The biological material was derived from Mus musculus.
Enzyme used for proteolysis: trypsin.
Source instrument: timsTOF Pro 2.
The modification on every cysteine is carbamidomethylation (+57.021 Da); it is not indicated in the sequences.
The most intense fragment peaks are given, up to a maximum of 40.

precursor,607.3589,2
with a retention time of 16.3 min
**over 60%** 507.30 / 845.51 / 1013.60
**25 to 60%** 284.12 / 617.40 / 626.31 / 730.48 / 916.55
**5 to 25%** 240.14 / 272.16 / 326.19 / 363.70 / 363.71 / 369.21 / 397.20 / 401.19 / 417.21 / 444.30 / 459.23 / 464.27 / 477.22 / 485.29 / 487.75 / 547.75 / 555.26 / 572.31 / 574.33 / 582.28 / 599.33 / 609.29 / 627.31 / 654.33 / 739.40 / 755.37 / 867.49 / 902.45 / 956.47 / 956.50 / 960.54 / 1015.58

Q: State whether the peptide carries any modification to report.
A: No reportable modification.

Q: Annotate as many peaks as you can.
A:
m/z 617.40: y5
m/z 730.48: y6 +I
m/z 845.51: y7 +D
m/z 916.55: y8 +A
m/z 1013.60: y9 +P
m/z 507.30: y9²⁺
m/z 369.21: b4
m/z 626.31: internal-PADITQ

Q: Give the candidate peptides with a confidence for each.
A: TVPADITQIKK, confident, 99%

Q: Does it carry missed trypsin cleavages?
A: The peptide has 1, after K10.

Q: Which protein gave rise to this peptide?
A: Mast cell-expressed membrane protein 1 (Mcemp1, Q9D8U6), residues 158 to 168.